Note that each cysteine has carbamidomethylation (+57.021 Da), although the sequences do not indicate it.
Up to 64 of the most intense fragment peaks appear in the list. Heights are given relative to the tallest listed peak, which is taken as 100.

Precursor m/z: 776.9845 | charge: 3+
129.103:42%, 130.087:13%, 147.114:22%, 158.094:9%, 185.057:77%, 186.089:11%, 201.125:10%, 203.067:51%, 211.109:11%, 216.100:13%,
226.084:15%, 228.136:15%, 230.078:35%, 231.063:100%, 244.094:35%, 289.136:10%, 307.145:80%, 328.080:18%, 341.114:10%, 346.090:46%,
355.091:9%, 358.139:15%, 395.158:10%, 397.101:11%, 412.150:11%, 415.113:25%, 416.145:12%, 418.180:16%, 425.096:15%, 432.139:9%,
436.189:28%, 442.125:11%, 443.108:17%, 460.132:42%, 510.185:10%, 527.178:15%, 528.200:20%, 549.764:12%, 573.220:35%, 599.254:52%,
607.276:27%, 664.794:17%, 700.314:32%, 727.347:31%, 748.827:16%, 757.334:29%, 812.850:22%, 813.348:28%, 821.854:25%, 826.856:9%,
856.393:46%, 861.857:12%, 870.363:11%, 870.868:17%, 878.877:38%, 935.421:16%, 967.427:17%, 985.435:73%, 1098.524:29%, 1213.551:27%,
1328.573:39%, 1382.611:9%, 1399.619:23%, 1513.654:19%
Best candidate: DDDNLNENADDIEEKYECK (confidence 99%)
Elemental formula: C93H141N25O43S
Monoisotopic mass: 2327.9336 Da
Intensity explained: 84%
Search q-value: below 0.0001
Observed mass: 2327.932 Da
Order taken from the database: none
What each peak is: 147.114 y1 +K | 307.145 y2 +C | 436.189 y3 +E | 599.254 y4 +Y | 727.347 y5 +K | 856.393 y6 +E | 985.435 y7 +E | 1098.524 y8 +I | 549.764 y8 2+ | 1213.551 y9 +D | 607.276 y9 2+ | 1328.573 y10 +D | 664.794 y10 2+ | 1399.619 y11 +A | 700.314 y11 2+ | 1513.654 y12 +N | 757.334 y12 2+ | 821.854 y13 2+ +E | 878.877 y14 2+ +N | 935.421 y15 2+ +L | 231.063 b2 +DD | 346.090 b3 +D | 460.132 b4 +N | 573.220 b5 +L | 129.103 y1-H2O | 130.087 y1-NH3 | 289.136 y2-H2O | 418.180 y3-H2O | 967.427 y7-H2O | 748.827 y12-NH3 2+ | 812.850 y13-H2O 2+ | 813.348 y13-NH3 2+ | 870.363 y14-NH3 2+ | 328.080 b3-H2O | 442.125 b4-H2O | 443.108 b4-NH3 | 203.067 a2 | 432.139 a4 | 158.094 internal-NA-CO | 186.089 internal-NA | 216.100 internal-NE-CO | 226.084 internal-NE-H2O | 228.136 internal-NL | 230.078 internal-DN | 244.094 internal-NE | 358.139 internal-NEN | 416.145 internal-NADD | 870.868 y14-NH3 2+ iso1

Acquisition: The sample was digested using trypsin. MS instrument: Orbitrap Exploris 480 | fragmentation: HCD.